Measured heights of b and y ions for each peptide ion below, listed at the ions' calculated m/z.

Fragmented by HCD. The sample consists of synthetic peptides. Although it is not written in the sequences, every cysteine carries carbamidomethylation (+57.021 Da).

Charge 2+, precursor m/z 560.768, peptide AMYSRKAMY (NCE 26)
182.081 [260] <y1>,
203.085 [600] <b2>,
313.122 [360] <y2>,
366.148 [70] <b3>,
369.192 [140] <b6²⁺>,
378.197 [50] <y6²⁺>,
384.159 [40] <y3>,
404.710 [240] <b7²⁺>,
453.180 [10] <b4>,
459.729 [1000] <y7²⁺>,
470.231 [920] <b8²⁺>,
512.254 [70] <y4>,
525.249 [640] <y8²⁺>,
609.281 [70] <b5>,
668.355 [60] <y5>,
737.376 [630] <b6>,
755.387 [380] <y6>,
808.413 [370] <b7>,
918.450 [890] <y7>,
939.454 [130] <b8>,
1049.491 [40] <y8>

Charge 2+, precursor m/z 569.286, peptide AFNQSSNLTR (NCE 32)
175.119 [110] <y1>,
219.113 [310] <b2>,
276.167 [180] <y2>,
333.156 [100] <b3>,
389.251 [80] <y3>,
403.212 [20] <y7²⁺>,
460.233 [40] <y8²⁺>,
461.214 [30] <b4>,
503.294 [110] <y4>,
533.767 [10] <y9²⁺>,
548.246 [20] <b5>,
590.326 [420] <y5>,
677.358 [1000] <y6>,
805.416 [410] <y7>,
919.459 [660] <y8>

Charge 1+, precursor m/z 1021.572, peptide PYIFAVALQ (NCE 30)
147.076 [90] <y1>,
260.160 [90] <y2>,
261.123 [1000] <b2>,
374.207 [830] <b3>,
521.276 [320] <b4>,
592.313 [950] <b5>,
691.381 [390] <b6>,
762.419 [360] <b7>